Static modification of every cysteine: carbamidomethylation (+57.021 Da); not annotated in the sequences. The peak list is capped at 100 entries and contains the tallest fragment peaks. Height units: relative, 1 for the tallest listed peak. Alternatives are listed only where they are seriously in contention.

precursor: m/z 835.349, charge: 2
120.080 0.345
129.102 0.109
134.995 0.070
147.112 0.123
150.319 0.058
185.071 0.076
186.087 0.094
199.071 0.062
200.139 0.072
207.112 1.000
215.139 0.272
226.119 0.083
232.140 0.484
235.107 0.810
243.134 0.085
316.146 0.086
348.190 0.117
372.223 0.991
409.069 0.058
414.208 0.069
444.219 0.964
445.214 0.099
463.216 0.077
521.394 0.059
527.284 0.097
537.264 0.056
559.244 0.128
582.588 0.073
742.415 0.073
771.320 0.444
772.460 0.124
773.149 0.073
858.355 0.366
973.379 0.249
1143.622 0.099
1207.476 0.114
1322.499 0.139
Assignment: SFLDSFDSPDDPDGR [0.99]
Modifications: none
Calculated monoisotopic mass: 1668.6904 Da
Matched intensity: 65%
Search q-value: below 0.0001
Measured neutral mass: 1668.683 Da
Residues the ladder does not order: S1-F2, S5-F6, P9-D10, P12-D13, G14-R15
Peak annotations:
232.14	y2
444.22	y4
559.24	y5
771.32	y7
858.36	y8
973.38	y9
1207.48	y11
1322.50	y12
235.11	b2
348.19	b3
463.22	b4
445.21	b4-H2O
207.11	a2
316.15	internal-LDS
120.08	immonium F

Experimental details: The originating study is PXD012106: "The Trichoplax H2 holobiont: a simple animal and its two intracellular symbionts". Source species: Trichoplax sp. H2. Recorded for this sample: material: whole animals. The digestion used trypsin. Instrument and fragmentation method: Q Exactive, HCD.